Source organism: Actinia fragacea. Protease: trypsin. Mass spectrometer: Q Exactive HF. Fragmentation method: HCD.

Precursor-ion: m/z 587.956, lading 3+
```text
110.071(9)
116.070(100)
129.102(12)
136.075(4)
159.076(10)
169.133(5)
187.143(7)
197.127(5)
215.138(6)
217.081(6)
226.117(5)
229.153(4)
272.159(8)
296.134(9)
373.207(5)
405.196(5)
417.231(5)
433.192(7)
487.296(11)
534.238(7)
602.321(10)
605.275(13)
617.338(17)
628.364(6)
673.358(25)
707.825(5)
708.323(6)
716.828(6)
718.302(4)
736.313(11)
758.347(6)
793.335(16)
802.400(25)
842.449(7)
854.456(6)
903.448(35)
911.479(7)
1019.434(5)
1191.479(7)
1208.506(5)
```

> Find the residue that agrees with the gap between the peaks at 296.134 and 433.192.
A residue mass of 137.059, that of histidine (H), matches the observed gap of 137.058.

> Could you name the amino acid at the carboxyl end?
Proline (P)

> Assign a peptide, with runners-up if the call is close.
TGHHTAMGPEGDKLTLP, 99%

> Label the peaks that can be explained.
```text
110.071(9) Imm-H
116.070(100) y1
129.102(12) n/a
136.075(4) n/a
159.076(10) b2
169.133(5) n/a
187.143(7) LT-CO internal
197.127(5) LT-H2O internal
215.138(6) LT internal
217.081(6) n/a
226.117(5) n/a
229.153(4) y2
272.159(8) n/a
296.134(9) b3
373.207(5) n/a
405.196(5) a4
417.231(5) n/a
433.192(7) b4
487.296(11) n/a
534.238(7) b5
602.321(10) n/a
605.275(13) b6
617.338(17) n/a
628.364(6) n/a
673.358(25) n/a
707.825(5) b14-H2O²⁺
708.323(6) b14-NH3²⁺
716.828(6) b14²⁺
718.302(4) b7-H2O
736.313(11) b7
758.347(6) b15-H2O²⁺
793.335(16) b8
802.400(25) y15²⁺
842.449(7) n/a
854.456(6) y8-H2O
903.448(35) n/a
911.479(7) n/a
1019.434(5) b10
1191.479(7) b12
1208.506(5) n/a
```

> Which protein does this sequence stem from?
Acidic mammalian chitinase-like (LOC116305530, A0A6P8IZG9, Actinia tenebrosa), residues 225 to 241 (shared; other genes: 1).

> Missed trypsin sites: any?
Total missed: 1 (after K13).